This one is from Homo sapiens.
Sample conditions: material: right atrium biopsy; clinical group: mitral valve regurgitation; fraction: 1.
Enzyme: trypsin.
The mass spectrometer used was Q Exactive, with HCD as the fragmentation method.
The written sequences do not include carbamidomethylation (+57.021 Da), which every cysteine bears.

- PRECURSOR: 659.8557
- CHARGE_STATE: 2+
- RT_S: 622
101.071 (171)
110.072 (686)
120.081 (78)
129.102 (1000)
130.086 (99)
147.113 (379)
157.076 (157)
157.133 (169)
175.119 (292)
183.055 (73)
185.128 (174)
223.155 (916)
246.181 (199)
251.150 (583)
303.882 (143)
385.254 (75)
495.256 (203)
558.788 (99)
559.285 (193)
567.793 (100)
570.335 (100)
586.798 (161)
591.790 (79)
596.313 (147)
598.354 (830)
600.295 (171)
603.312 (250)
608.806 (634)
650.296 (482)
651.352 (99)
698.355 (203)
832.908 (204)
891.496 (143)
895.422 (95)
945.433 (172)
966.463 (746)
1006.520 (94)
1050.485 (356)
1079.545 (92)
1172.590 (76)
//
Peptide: LAQDKEEMKVK
ID confidence: confident
Molecular formula: C56H99N15O19S
Mass error: +0.5 ppm
Bond coverage: 7 of 10
Protein: Golgin subfamily A member 2 (GOLGA2, Q08379)
Taxon: Homo sapiens
Measured neutral mass: 1317.697 Da
Matched peaks: 147.113 [y1]; 246.181 [y2]; 891.496 [y7]; 1006.520 [y8]; 567.793 [y9(2+)]; 603.312 [y10(2+)]; 185.128 [b2]; 945.433 [b8]; 1172.590 [b10]; 586.798 [b10(2+)]; 129.102 [y1-18]; 130.086 [y1-17]; 495.256 [y8-17(2+)]; 558.788 [y9-18(2+)]; 559.285 [y9-17(2+)]; 157.133 [a2]; 101.071 [imm Q]